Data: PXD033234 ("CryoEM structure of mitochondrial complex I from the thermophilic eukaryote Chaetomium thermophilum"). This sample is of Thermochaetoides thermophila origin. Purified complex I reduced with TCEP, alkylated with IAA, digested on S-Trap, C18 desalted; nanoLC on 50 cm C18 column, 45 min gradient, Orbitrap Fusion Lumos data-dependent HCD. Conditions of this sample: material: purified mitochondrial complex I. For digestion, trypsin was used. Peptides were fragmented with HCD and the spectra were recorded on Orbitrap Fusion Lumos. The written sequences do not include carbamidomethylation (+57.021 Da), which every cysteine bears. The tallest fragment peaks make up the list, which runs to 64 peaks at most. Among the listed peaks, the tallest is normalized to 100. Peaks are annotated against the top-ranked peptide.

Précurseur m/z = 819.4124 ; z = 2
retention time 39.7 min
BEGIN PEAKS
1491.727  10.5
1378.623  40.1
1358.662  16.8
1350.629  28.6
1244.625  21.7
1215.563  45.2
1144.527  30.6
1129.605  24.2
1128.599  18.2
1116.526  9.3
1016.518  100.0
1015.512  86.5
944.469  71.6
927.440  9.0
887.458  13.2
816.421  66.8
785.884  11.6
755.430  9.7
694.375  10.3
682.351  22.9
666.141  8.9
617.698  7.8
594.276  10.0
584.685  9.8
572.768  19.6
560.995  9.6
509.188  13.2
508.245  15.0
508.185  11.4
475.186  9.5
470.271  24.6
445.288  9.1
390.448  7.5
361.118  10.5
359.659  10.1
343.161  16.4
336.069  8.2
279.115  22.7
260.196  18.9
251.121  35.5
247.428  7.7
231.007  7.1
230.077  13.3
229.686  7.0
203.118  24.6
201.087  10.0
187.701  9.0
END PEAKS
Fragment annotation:
260.196  y2 +IK
694.375  y6
470.271  b4
682.351  b6 +PD
508.245  b9²⁺ +FDA
1144.527  b10 +E
572.768  b10²⁺
1215.563  b11 +A
1378.623  b12 +Y
1116.526  a10
1350.629  a12
Candidate: RAEIPDFDAEAYIK
Est. probability: 99%
Mods: none
Elemental formula: C74H112N18O24
Calculated mass: 1636.8097 Da
Mass error: +0.3 ppm
Matched intensity: 26%
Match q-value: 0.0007
From protein: Lysophospholipase (CTHT_0060680, G0SF37)
Location: 102-115
Organism: Chaetomium thermophilum
Precursor neutral mass: 1636.810 Da
Looks chimeric with: FMNDIAGAPELGSTGR, charge 2, m/z 818.39; its peaks: b2 279.115, b4 508.185, y8 816.421, y9 887.458, y11 1015.512, y12 1128.599